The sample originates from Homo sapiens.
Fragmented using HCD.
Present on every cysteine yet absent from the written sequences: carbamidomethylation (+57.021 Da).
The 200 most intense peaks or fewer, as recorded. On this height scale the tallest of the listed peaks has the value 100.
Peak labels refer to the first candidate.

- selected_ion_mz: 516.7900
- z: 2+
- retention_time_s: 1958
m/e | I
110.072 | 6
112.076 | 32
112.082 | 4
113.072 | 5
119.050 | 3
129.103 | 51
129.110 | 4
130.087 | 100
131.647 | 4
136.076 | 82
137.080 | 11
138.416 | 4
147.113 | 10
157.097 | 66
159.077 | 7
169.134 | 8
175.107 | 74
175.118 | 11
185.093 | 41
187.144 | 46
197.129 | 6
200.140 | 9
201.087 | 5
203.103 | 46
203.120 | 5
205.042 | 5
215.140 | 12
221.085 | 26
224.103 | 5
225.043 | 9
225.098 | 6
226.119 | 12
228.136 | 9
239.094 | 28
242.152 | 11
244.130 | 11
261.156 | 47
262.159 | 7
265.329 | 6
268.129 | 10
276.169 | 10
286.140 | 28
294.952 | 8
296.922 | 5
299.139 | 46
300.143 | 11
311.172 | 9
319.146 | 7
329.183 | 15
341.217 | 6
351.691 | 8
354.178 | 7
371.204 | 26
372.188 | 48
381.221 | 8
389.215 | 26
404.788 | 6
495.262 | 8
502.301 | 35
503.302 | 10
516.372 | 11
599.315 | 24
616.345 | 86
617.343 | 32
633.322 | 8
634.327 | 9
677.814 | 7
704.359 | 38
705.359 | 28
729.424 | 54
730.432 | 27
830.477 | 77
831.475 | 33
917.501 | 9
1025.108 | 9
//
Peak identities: 129.10 [y1-H2O], 130.09 [y1-NH3], 147.11 [y1], 175.11 [a2], 185.09 [b2-H2O], 187.14 [internal TL-CO], 197.13 [internal TL-H2O], 200.14 [internal LN-CO], 203.10 [b2], 215.14 [internal TL], 228.14 [internal LN], 242.15 [internal IQ], 244.13 [y2-NH3], 261.16 [y2], 262.16 [y2 isotope], 286.14 [b3-H2O], 311.17 [internal TLN-H2O], 329.18 [internal TLN], 341.22 [internal LNI], 371.20 [y3-H2O], 372.19 [y3-NH3], 389.22 [y3], 502.30 [y4], 503.30 [y4 isotope], 599.32 [y5-NH3], 616.35 [y5], 617.34 [y5 isotope], 729.42 [y6], 730.43 [y6 isotope], 830.48 [y7], 831.48 [y7 isotope]
Potential peptides:
1. TTTLNIQNK, 99%
Molecular formula: C43H77N13O16 | Monoisotopic mass: 1031.5611 Da | Intensity explained: 63% | Protein match: Syndecan-2 (SDC2, P34741) | Species: Homo sapiens | Residues whose order the peaks leave open: none